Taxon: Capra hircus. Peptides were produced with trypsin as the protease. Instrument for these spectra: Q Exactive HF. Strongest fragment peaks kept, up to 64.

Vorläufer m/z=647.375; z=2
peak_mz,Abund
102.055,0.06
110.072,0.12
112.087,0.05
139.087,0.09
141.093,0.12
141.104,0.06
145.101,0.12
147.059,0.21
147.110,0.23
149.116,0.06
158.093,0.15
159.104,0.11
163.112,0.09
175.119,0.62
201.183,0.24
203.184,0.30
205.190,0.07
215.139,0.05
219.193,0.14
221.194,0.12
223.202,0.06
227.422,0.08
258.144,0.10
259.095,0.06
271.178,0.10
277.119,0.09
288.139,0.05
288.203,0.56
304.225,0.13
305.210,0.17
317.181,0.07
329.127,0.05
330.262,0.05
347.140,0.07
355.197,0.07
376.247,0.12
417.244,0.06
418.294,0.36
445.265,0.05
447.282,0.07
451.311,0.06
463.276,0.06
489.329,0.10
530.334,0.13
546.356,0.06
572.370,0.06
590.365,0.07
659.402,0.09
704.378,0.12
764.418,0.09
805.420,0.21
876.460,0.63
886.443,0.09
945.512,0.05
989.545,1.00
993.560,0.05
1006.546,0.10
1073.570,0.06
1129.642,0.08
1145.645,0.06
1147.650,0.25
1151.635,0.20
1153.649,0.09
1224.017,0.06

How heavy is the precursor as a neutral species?
1292.735 Da. Working: subtract the proton mass 1.00728 from the m/z, then multiply by 2.

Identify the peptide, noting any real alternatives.
[+304.2054]-IATC[+71.0371]LELR
Probability correct: 90%
Next best: none

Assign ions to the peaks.
y7 = 876.460; y1 = 175.119; y2 = 288.203; b1 = 418.294; y6 = 805.420; intact tag = 305.210; y1-17 = 158.093; y4 = 530.334; y5 = 704.378; b2 = 489.329; b6 = 1006.546; y2-17 = 271.178; b4 = 764.418; int. ATC[+71.0371] = 347.140; b3-18 = 572.370; immonium E = 102.055; y3 = 417.244; int. ATC[+71.0371]-18 = 329.127; immonium R-17 = 112.087

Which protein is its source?
Axin interactor, dorsalization-associated protein (AIDA, A0A452DU64), residues 66 to 73.

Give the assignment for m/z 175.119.
m/z 175.119 corresponds to y1, i.e. the last residue (R), charge 1+.

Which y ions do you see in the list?
y1, y2, y3, y4, y5, y6 and y7.